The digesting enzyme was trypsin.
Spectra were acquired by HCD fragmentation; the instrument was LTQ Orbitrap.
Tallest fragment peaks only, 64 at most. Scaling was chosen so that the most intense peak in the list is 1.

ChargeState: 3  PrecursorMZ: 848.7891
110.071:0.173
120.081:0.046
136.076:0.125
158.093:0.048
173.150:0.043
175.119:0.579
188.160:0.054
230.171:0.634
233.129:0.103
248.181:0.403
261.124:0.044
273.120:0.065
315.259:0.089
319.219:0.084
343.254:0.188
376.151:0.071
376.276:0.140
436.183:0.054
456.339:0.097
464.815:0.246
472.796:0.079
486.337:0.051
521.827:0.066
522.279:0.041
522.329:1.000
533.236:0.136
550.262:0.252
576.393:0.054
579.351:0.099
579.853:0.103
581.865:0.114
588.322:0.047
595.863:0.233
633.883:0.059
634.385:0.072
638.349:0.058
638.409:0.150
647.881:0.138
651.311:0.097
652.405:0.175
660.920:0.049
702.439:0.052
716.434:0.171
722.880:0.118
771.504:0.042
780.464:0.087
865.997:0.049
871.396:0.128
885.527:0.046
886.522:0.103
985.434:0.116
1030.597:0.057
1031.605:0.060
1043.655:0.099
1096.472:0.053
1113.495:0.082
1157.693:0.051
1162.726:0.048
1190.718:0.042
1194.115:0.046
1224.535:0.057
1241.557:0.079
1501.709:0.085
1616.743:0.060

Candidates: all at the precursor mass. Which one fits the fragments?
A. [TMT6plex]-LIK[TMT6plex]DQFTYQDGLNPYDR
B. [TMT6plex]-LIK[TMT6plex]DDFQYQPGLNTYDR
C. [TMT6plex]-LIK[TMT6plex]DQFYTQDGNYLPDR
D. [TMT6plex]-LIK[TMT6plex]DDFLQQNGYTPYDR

D = [TMT6plex]-LIK[TMT6plex]DDFLQQNGYTPYDR.

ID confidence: very strong, 99%
Ions assigned: 120.081 is imm F | 136.076 is imm Y | 158.093 is y1-NH3 | 175.119 is y1 | 230.171 is cleaved tag | 233.129 is internal-PY-CO | 261.124 is internal-PY | 273.120 is y2-NH3 | 315.259 is a1 | 343.254 is b1 | 376.151 is internal-PYD | 436.183 is y3-NH3 | 456.339 is b2 | 464.815 is b4^2+ | 522.329 is b5^2+ | 533.236 is y4-NH3 | 550.262 is y4 | 588.322 is internal-K[TMT6plex]DD | 595.863 is b6^2+ | 651.311 is y5 | 652.405 is b7^2+ | 716.434 is b8^2+ | 780.464 is b9^2+ | 865.997 is b11^2+ | 871.396 is y7 | 985.434 is y8 | 1043.655 is b5 | 1096.472 is y9-NH3 | 1113.495 is y9 | 1162.726 is a6 | 1190.718 is b6 | 1224.535 is y10-NH3 | 1241.557 is y10 | 1501.709 is y12 | 1616.743 is y13